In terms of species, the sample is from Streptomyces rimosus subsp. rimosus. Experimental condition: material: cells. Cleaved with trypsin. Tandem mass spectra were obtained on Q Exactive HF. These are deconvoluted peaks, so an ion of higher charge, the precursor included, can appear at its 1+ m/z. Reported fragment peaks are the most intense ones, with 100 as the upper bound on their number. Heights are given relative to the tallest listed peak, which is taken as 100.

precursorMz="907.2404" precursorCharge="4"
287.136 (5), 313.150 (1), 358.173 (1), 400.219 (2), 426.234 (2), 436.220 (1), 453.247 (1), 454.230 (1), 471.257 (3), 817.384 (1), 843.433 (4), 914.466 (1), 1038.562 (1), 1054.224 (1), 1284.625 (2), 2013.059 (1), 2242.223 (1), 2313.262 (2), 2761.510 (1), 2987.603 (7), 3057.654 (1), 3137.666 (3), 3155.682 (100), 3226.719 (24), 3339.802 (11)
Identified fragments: 843.433 [y8] | 914.466 [y9] | 2761.510 [y29] | 2987.603 [y31] | 3155.682 [y33] | 3226.719 [y34] | 3339.802 [y35] | 287.136 [b3] | 400.219 [b4] | 471.257 [b5] | 3137.666 [y33-H2O] | 453.247 [b5-H2O] | 454.230 [b5-NH3]
Proposed peptide: TGQLAPAPETGTGRPGGSVRPVVTGLGVVAPNGLGTER
Estimated probability: 60%
Observed mass: 3624.932 Da